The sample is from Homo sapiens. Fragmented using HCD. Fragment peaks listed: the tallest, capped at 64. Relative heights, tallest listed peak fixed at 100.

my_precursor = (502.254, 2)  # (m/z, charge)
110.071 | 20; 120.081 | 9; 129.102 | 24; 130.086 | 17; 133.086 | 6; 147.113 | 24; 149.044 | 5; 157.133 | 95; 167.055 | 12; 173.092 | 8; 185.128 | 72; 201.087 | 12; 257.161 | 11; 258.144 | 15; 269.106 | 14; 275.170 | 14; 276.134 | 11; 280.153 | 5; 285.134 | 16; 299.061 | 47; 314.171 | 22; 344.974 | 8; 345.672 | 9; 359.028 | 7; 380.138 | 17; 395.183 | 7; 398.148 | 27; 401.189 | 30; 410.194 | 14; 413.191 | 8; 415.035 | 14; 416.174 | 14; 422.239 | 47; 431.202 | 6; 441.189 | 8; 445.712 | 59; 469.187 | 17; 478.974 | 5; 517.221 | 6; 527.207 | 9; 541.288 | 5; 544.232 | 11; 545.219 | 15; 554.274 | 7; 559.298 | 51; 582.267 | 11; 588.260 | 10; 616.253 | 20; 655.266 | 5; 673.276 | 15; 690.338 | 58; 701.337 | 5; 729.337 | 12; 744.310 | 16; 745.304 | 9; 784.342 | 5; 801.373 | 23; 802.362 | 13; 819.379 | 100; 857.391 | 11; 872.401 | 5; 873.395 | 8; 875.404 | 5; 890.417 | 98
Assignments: 110.071 (imm(H)); 120.081 (imm(F)); 129.102 (y1-18); 130.086 (y1-17); 147.113 (y1); 157.133 (a2); 173.092 (AE-28 internal); 185.128 (b2); 201.087 (AE internal); 257.161 (y2-18); 258.144 (y2-17); 269.106 (MH internal); 275.170 (y2); 276.134 (FQ internal); 280.153 (y4^2); 285.134 (HF internal); 314.171 (b3); 345.672 (y5^2); 380.138 (EMH-18 internal); 398.148 (EMH internal); 401.189 (y6-18^2); 410.194 (y6^2); 413.191 (HFQ internal); 416.174 (MHF internal); 422.239 (y3); 445.712 (y7^2); 469.187 (AEMH internal); 541.288 (y4-18); 544.232 (MHFQ internal); 545.219 (EMHF internal); 554.274 (a5); 559.298 (y4); 582.267 (b5); 690.338 (y5); 701.337 (a6); 729.337 (b6); 801.373 (y6-18); 819.379 (y6); 857.391 (b7); 872.401 (y7-18); 873.395 (y7-17); 890.417 (y7)
Likeliest peptide: LAEMHFQK (confidence 99%)
Modified residues: none | Calculated monoisotopic mass: 1002.4957 Da | From protein: Cell division cycle protein 27 homolog (CDC27, P30260) | Residues: 653-660 | Organism: Homo sapiens | Measured neutral mass: 1002.493 Da | Order not shown by the fragments: none